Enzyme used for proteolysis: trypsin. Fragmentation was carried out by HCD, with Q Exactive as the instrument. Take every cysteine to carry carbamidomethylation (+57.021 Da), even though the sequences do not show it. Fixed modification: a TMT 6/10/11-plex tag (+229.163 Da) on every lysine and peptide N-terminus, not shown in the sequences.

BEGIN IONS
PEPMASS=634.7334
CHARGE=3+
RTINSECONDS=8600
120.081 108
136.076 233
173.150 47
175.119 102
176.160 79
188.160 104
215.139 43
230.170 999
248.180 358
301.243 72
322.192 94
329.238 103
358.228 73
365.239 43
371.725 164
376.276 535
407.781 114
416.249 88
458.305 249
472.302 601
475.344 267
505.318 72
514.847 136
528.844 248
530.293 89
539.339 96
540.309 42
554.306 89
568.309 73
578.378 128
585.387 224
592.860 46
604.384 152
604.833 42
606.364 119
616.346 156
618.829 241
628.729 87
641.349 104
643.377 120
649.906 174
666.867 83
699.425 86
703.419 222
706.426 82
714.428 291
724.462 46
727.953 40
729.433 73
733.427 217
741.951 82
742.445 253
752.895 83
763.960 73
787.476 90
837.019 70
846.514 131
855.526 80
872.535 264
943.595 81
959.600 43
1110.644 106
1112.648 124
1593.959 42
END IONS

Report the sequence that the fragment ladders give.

The 3+ precursor at m/z 634.7334 corresponds to a neutral mass of 1901.178 Da.

The y series goes from the C-terminus, and its starting value is water plus a proton (19.018):
y1 376.276: +357.258 = K(+229.16)
y2 475.344: +99.068 = V
y3 604.384: +129.040 = E
y4 733.427: +129.043 = E
y5 846.514: +113.087 = L/I
y6 959.600: +113.086 = L/I
Last y ion to whole peptide (MH+): 942.59 = an unassigned stretch

b ions: N-terminus first, starting mass one proton (1.007):
b1 329.238: +328.231 = V with the terminal +229.16
b? 943.595: +614.357 = an unassigned stretch

These singly charged ions give only part of the sequence: V<614.357>LLEEVK. Read L as L or I.

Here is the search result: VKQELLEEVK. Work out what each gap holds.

Gap 614.357 -> K[TMT6plex]QE (614.359)
Peptide mass: 1901.181 Da (calculated).

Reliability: 0.99
Fragment matches: [(230.170, "cleaved tag"), (301.243, "a(1)"), (329.238, "b(1)"), (376.276, "y(1)"), (407.781, "b(3)^2"), (472.302, "b(4)^2"), (475.344, "y(2)"), (528.844, "b(5)^2"), (585.387, "b(6)^2"), (604.384, "y(3)"), (628.729, "p-18^3"), (649.906, "b(7)^2"), (714.428, "b(8)^2"), (733.427, "y(4)"), (763.960, "b(9)^2"), (787.476, "y(9)^2"), (846.514, "y(5)"), (943.595, "b(4)"), (959.600, "y(6)")]
Likely co-fragmented peptide: HYIVLLASAPTEK (3+), giving y(2) 505.318, b(2) 530.293, y(3) 606.364, b(3) 643.377, y(4) 703.419, b(4) 742.445, b(5) 855.526